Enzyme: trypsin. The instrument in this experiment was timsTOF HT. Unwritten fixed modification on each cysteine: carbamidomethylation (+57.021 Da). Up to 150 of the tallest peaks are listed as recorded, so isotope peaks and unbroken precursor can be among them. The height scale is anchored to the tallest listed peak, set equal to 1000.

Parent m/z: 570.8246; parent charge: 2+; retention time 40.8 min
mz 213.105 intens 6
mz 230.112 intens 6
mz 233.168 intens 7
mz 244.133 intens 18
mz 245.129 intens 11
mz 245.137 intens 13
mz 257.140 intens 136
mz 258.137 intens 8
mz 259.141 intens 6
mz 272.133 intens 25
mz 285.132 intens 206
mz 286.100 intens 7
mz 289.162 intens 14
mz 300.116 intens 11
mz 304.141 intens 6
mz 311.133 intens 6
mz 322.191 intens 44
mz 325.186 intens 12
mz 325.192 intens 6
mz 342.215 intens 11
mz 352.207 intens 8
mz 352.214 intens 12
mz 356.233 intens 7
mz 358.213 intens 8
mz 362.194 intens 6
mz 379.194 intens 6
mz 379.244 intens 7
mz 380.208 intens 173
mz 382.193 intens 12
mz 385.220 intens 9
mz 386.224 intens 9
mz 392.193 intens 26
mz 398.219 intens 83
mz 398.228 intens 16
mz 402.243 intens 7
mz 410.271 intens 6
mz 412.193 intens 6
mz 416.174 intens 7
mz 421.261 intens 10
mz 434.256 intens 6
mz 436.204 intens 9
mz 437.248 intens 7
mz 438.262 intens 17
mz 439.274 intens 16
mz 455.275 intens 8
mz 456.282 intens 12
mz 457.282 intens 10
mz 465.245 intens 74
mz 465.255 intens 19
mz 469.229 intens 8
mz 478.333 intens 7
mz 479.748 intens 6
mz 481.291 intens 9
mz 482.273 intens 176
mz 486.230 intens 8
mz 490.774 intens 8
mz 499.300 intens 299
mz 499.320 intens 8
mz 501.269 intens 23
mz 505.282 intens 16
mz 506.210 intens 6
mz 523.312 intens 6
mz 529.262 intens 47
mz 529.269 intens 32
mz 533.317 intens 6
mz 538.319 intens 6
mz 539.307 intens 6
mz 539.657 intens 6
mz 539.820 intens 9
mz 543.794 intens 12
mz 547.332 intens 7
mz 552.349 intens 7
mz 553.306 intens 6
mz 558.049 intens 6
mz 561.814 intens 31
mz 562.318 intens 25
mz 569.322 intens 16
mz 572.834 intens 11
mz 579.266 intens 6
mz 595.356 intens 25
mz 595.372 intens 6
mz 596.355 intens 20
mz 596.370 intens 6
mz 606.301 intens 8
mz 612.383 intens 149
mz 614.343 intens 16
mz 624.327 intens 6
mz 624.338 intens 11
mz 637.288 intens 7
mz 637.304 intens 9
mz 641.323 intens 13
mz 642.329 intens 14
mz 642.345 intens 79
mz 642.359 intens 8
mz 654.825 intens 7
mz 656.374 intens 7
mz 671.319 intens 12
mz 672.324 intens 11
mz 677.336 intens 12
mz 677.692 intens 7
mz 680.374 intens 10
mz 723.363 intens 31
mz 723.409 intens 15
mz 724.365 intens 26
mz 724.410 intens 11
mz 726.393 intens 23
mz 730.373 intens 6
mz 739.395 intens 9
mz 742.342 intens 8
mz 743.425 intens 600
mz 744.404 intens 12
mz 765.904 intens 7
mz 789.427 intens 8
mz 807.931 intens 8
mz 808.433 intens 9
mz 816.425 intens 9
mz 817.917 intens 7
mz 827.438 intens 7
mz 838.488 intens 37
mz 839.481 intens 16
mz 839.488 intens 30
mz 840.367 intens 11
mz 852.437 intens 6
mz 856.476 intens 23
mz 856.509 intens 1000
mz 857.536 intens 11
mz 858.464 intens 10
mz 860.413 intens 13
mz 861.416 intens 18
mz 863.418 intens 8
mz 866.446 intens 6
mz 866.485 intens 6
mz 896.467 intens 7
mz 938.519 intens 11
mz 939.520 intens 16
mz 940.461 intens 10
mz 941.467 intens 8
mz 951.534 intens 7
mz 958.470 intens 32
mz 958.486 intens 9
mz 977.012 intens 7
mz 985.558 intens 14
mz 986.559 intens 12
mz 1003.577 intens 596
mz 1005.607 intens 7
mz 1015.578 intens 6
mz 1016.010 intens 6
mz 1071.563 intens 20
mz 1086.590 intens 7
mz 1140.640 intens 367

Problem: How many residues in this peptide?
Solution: The peptide is 9 residues long.

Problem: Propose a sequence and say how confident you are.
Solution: HFIMLPLNR
Confidence: 0.99
Could also be: nothing close

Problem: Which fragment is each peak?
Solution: 289.16 [y2], 402.24 [y3], 499.30 [y4], 612.38 [y5], 743.43 [y6], 856.51 [y7], 1003.58 [y8], 285.13 [b2], 398.22 [b3], 529.26 [b4], 642.35 [b5], 739.40 [b6], 272.13 [y2-NH3], 385.22 [y3-NH3], 481.29 [y4-H2O], 482.27 [y4-NH3], 595.36 [y5-NH3], 726.39 [y6-NH3], 380.21 [b3-H2O], 624.34 [b5-H2O], 257.14 [a2], 501.27 [a4], 561.81 [prec-H2O(2+)], 1140.64 [prec], 325.19 [int. PLN], 505.28 [int. FIML], 562.32 [prec-H2O(2+) 13C], 596.36 [y5-NH3 13C]